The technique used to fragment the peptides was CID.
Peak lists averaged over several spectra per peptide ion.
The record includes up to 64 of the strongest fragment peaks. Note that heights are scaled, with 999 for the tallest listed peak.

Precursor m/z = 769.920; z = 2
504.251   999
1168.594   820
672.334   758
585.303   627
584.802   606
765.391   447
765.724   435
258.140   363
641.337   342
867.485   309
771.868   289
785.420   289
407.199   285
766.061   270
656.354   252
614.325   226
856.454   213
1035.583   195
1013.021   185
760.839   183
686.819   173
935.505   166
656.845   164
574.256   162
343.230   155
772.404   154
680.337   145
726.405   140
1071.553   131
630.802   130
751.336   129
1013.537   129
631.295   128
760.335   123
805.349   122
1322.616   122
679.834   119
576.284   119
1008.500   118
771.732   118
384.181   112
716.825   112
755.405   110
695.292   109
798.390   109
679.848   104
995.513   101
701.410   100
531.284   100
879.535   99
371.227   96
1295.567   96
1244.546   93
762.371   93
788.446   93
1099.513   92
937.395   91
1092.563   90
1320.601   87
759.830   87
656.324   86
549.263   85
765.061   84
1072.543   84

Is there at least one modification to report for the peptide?
No reportable modification.

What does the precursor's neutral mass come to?
The neutral mass is 1537.825 Da, from (m/z − 1.00728) × 2.

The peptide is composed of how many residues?
The peptide has 16 residues.

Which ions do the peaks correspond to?
y4 at 407.199, y5 +P at 504.251, y7 +PA at 672.334, y8 +L at 785.420, y9 +A at 856.454, y11 +SQ at 1071.553, y12 +P at 1168.594, y12(2+) at 584.802, y13(2+) +L at 641.337, y15(2+) +VA at 726.405, b3 +SVA at 258.140, b4 +L at 371.227, b9 at 867.485, b11 +PA at 1035.583, y12-17(2+) at 576.284, a4 at 343.230, PSQA internal at 384.181, y12(2+)+i at 585.303, y11+i at 1072.543

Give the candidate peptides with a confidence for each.
SVALPSQALPAPPPGH
Assignment confidence: 99%